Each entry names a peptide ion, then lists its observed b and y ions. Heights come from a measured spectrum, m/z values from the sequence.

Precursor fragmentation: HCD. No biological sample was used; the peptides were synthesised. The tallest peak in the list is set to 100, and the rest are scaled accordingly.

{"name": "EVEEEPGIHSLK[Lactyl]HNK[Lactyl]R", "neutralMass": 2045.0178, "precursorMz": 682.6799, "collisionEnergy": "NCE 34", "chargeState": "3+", "mz_array": [175.119, 229.118, 313.672, 358.161, 375.235, 413.730, 470.272, 487.203, 489.278, 513.788, 582.318, 616.246, 626.337, 638.860, 667.370, 715.897, 780.418, 826.453, 844.939, 909.461, 939.537, 958.995, 1026.569, 1163.628, 1276.712, 1333.734, 1430.786], "intensity_array": [7, 11, 2, 3, 3, 1, 1, 2, 8, 5, 24, 1, 17, 5, 10, 100, 6, 12, 10, 20, 10, 1, 30, 18, 1, 2, 3], "annotation": ["y(1)", "b(2)", "y(4)++", "b(3)", "y(2)", "y(5)++", "y(6)++", "b(4)", "y(3)", "y(7)++", "y(8)++", "b(5)", "y(4)", "y(9)++", "y(10)++", "y(11)++", "y(12)++", "y(5)", "y(13)++", "y(14)++", "y(6)", "y(15)++", "y(7)", "y(8)", "y(9)", "y(10)", "y(11)"]}

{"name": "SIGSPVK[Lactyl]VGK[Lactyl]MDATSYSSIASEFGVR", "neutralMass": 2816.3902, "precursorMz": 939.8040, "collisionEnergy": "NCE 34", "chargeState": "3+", "mz_array": [175.119, 201.123, 258.145, 331.209, 345.177, 478.277, 541.298, 549.314, 607.320, 694.352, 741.414, 765.389, 840.483, 878.473, 965.505, 1052.537, 1215.600, 1280.634, 1302.632, 1403.680], "intensity_array": [62, 31, 27, 14, 14, 29, 22, 7, 20, 56, 14, 100, 37, 38, 41, 80, 25, 11, 20, 14], "annotation": ["y(1)", "b(2)", "b(3)", "y(3)", "b(4)", "y(4)", "b(6)", "b(10)++", "y(5)", "y(6)", "b(7)", "y(7)", "b(8)", "y(8)", "y(9)", "y(10)", "y(11)", "y(23)++", "y(12)", "y(13)"]}

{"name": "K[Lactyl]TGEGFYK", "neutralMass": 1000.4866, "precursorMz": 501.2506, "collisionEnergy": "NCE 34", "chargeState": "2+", "mz_array": [147.113, 302.171, 310.176, 359.193, 428.198, 457.245, 488.235, 514.266, 545.257, 643.309, 692.325, 700.330, 801.378], "intensity_array": [38, 17, 52, 5, 1, 10, 1, 26, 3, 8, 2, 100, 88], "annotation": ["y(1)", "b(2)", "y(2)", "b(3)", "b(7)++", "y(3)", "b(4)", "y(4)", "b(5)", "y(5)", "b(6)", "y(6)", "y(7)"]}

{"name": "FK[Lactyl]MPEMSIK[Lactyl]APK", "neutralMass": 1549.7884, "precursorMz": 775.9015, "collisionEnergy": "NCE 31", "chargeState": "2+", "mz_array": [147.113, 244.166, 315.203, 348.192, 423.741, 479.232, 515.319, 536.789, 576.285, 602.309, 628.403, 702.367, 705.328, 975.518, 1072.571, 1203.611, 1404.690], "intensity_array": [15, 29, 34, 100, 3, 23, 16, 17, 3, 11, 18, 4, 2, 8, 55, 18, 1], "annotation": ["y(1)", "y(2)", "y(3)", "b(2)", "y(7)++", "b(3)", "y(4)", "y(9)++", "b(4)", "y(10)++", "y(5)", "y(11)++", "b(5)", "y(8)", "y(9)", "y(10)", "b(11)"]}

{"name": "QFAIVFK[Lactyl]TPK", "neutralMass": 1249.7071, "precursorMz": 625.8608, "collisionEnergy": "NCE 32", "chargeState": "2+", "mz_array": [147.113, 244.166, 276.134, 345.213, 346.703, 347.171, 396.237, 545.329, 559.324, 692.398, 791.466, 904.550, 975.587, 1007.556, 1122.656], "intensity_array": [64, 100, 48, 28, 2, 58, 9, 24, 13, 47, 96, 35, 44, 1, 7], "annotation": ["y(1)", "y(2)", "b(2)", "y(3)", "y(5)++", "b(3)", "y(6)++", "y(4)", "b(5)", "y(5)", "y(6)", "y(7)", "y(8)", "b(8)", "y(9)"]}

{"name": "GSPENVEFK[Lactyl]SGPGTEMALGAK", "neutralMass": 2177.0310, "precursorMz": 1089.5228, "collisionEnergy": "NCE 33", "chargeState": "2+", "mz_array": [147.113, 275.171, 388.255, 459.293, 584.267, 590.333, 895.899, 974.498, 1031.519, 1118.551, 1318.667, 1465.736, 1594.778], "intensity_array": [27, 43, 16, 21, 23, 24, 18, 59, 83, 100, 60, 55, 65], "annotation": ["y(1)", "y(3)", "y(4)", "y(5)", "b(6)", "y(6)", "b(17)++", "y(10)", "y(11)", "y(12)", "y(13)", "y(14)", "y(15)"]}

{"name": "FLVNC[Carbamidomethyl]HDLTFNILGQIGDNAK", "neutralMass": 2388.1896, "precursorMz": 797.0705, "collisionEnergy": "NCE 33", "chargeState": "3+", "mz_array": [147.113, 218.150, 261.160, 332.193, 360.228, 447.220, 504.241, 550.763, 617.325, 624.298, 681.319, 737.861, 745.384, 802.405, 886.388, 915.489, 999.472, 1028.573, 1100.519, 1142.616, 1247.588, 1361.631, 1474.715], "intensity_array": [26, 9, 44, 21, 16, 11, 49, 5, 28, 4, 17, 8, 6, 100, 11, 56, 13, 6, 21, 7, 10, 31, 8], "annotation": ["y(1)", "y(2)", "b(2)", "y(3)", "b(3)", "y(4)", "y(5)", "b(9)++", "y(6)", "b(10)++", "b(11)++", "b(12)++", "y(7)", "y(8)", "b(7)", "y(9)", "b(8)", "y(10)", "b(9)", "y(11)", "b(10)", "b(11)", "b(12)"]}

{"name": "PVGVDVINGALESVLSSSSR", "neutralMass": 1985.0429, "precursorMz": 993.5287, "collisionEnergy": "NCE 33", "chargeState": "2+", "mz_array": [175.119, 197.128, 254.150, 262.151, 349.183, 353.218, 436.215, 468.245, 523.247, 567.314, 636.331, 680.398, 735.400, 794.441, 822.432, 922.499, 951.474, 1064.558, 1135.595, 1192.617, 1306.660, 1419.744, 1518.812, 1633.839, 1732.908, 1789.929], "intensity_array": [22, 31, 47, 4, 3, 28, 9, 64, 19, 23, 18, 9, 9, 3, 27, 2, 25, 28, 18, 59, 100, 72, 23, 33, 5, 14], "annotation": ["y(1)", "b(2)", "b(3)", "y(2)", "y(3)", "b(4)", "y(4)", "b(5)", "y(5)", "b(6)", "y(6)", "b(7)", "y(7)", "b(8)", "y(8)", "b(10)", "y(9)", "y(10)", "y(11)", "y(12)", "y(13)", "y(14)", "y(15)", "y(16)", "y(17)", "y(18)"]}

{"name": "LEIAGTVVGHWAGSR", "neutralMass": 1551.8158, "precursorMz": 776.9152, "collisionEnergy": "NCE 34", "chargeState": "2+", "mz_array": [175.119, 243.134, 319.172, 356.218, 385.688, 390.210, 427.255, 435.222, 484.757, 535.281, 563.791, 576.289, 585.324, 599.310, 655.852, 713.348, 770.369, 869.438, 968.506, 1069.554, 1126.575, 1197.612, 1310.696], "intensity_array": [34, 100, 10, 23, 5, 13, 3, 3, 3, 4, 18, 21, 3, 21, 11, 21, 72, 76, 35, 25, 86, 70, 20], "annotation": ["y(1)", "b(2)", "y(3)", "b(3)", "y(7)++", "y(4)", "b(4)", "y(8)++", "y(9)++", "y(10)++", "y(11)++", "y(5)", "b(6)", "y(12)++", "y(13)++", "y(6)", "y(7)", "y(8)", "y(9)", "y(10)", "y(11)", "y(12)", "y(13)"]}

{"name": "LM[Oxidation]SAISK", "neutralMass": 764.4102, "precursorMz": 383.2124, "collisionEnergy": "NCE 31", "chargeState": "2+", "mz_array": [147.113, 234.145, 261.127, 326.670, 347.229, 348.159, 418.266, 419.196, 505.298, 532.280, 619.312, 652.333], "intensity_array": [24, 48, 33, 9, 18, 3, 6, 12, 100, 2, 3, 82], "annotation": ["y(1)", "y(2)", "b(2)", "y(6)++", "y(3)", "b(3)", "y(4)", "b(4)", "y(5)", "b(5)", "b(6)", "y(6)"]}

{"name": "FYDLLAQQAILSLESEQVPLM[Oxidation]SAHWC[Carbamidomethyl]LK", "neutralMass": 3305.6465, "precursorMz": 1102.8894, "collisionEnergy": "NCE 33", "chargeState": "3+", "mz_array": [147.113, 260.197, 311.139, 407.705, 426.166, 539.250, 652.334, 723.371, 851.430, 979.488, 1050.526], "intensity_array": [8, 4, 27, 5, 100, 19, 9, 11, 5, 7, 7], "annotation": ["y(1)", "y(2)", "b(2)", "y(6)++", "b(3)", "b(4)", "b(5)", "b(6)", "b(7)", "b(8)", "b(9)"]}